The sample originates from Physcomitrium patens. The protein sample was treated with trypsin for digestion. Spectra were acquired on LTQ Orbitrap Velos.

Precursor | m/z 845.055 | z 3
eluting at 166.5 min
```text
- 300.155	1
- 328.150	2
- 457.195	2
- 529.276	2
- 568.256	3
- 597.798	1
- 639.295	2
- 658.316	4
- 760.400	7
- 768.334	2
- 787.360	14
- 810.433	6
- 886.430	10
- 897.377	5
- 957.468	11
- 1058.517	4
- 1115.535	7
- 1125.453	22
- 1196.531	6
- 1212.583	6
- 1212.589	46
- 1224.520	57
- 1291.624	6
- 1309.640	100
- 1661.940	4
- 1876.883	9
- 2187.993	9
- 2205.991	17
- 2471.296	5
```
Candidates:
#1 [Acetyl]-ADVEEAPHSM[Oxidation]VPPGTAVEEEQPR	very high
Monoisotopic mass: 2532.1438 Da | Bonds covered: 13 of 22 | Order not fixed by the main ion series: A1-V3, E5-A6, P7-M10, E20-R23
Assigned peaks: [(529.276, "y4"), (658.316, "y5"), (787.360, "y6"), (886.430, "y7"), (957.468, "y8"), (1058.517, "y9"), (1115.535, "y10"), (1212.583, "y11"), (1309.640, "y12"), (1876.883, "y17"), (2205.991, "y20"), (328.150, "b3"), (457.195, "b4"), (1125.453, "b10"), (1224.520, "b11"), (597.798, "y11-H2O++"), (1291.624, "y12-H2O"), (2187.993, "y20-H2O"), (300.155, "a3"), (1196.531, "a11"), (568.256, "internal PHSM[Oxidation]V")]